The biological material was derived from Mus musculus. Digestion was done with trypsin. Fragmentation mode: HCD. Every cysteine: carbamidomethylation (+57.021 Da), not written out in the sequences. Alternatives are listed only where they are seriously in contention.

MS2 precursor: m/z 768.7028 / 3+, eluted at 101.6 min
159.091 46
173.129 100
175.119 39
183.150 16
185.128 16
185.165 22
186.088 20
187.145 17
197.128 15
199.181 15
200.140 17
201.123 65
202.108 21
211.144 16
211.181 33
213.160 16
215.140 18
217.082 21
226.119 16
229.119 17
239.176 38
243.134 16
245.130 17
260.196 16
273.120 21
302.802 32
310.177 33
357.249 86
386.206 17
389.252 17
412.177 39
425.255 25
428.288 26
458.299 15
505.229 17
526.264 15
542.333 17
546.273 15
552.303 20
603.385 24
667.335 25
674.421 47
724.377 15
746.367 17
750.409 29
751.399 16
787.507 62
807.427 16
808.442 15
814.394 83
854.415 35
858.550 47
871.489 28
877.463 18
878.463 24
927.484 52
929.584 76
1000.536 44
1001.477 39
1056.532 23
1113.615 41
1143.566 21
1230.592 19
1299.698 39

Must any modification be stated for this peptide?
None.

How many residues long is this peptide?
Its length is 20 residues.

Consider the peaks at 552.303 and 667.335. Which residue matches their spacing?
The peaks are 115.032 apart, matching aspartate (D) with residue mass 115.027.

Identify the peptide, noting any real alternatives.
TVANMLIDDTSSEIFDELYK
Confidence in the match: 99%

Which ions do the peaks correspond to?
a2	173.13
b2	201.12
y2	310.18
b4	386.21
int EIFD	505.23
y4	552.30
y5	667.34
y6	814.39
y7	927.48
y8	1056.53
y9	1143.57
y10	1230.59

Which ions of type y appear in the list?
y2, y4, y5, y6, y7, y8, y9 and y10.

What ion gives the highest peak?
The peak at m/z 173.129 belongs to a2, i.e. the first 2 residues (TV), charge 1+, minus CO.

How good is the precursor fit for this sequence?
The m/z should be 768.7032 in theory, so the error is -0.6 ppm.